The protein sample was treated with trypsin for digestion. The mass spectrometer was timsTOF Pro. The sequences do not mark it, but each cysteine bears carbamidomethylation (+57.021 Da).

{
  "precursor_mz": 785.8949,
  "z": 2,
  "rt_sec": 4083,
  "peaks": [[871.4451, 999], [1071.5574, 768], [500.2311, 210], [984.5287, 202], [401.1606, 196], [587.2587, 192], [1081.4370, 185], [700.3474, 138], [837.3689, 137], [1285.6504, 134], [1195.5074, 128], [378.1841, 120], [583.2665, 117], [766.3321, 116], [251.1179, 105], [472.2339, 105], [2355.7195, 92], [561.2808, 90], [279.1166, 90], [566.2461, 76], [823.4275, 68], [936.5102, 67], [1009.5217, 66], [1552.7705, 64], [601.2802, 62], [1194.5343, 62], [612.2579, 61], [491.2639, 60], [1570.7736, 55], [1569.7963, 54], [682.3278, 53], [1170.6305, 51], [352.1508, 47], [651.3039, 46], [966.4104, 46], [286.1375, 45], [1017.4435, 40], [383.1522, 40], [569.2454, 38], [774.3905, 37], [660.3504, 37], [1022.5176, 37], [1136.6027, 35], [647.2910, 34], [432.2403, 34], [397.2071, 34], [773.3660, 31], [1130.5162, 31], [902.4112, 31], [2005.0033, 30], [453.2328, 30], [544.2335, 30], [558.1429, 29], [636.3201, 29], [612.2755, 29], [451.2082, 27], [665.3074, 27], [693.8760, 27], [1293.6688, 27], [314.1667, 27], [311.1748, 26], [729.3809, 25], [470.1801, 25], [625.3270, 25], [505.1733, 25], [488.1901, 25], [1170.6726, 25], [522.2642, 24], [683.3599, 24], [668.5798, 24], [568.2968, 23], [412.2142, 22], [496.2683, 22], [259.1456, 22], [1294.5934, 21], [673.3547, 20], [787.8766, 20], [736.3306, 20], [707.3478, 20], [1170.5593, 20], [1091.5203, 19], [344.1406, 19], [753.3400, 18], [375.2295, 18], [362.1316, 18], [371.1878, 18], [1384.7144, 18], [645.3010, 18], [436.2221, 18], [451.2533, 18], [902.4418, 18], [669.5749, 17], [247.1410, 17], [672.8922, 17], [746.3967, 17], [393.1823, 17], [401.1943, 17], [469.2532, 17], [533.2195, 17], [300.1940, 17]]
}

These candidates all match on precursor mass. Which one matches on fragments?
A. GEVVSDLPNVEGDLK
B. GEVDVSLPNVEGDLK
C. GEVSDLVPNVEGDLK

Choice B (GEVDVSLPNVEGDLK).

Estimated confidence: 0.99
Fragment ions: 286.1375 is b3 | 314.1667 is VDV internal | 344.1406 is EVD internal | 383.1522 is b4-H2O | 401.1606 is b4 | 412.2142 is SLPN internal | 432.2403 is y4 | 436.2221 is y8(2+) | 472.2339 is a5 | 500.2311 is b5 | 561.2808 is y5 | 569.2454 is b6-H2O | 587.2587 is b6 | 612.2579 is PNVEGD internal | 660.3504 is y6 | 682.3278 is b7-H2O | 700.3474 is b7 | 774.3905 is y7 | 871.4451 is y8 | 984.5287 is y9 | 1071.5574 is y10 | 1170.6305 is y11 | 1285.6504 is y12 | 1384.7144 is y13 | 1570.7736 is prec
Further peaks fit a co-eluting peptide: MFVLDEADEM[Oxidation]LSR (2+), giving 375.2295 is y3 | 491.2639 is b4 | 522.2642 is y4 | 651.3039 is y5 | 766.3321 is y6 | 837.3689 is y7 | 966.4104 is y8 | 1081.4370 is y9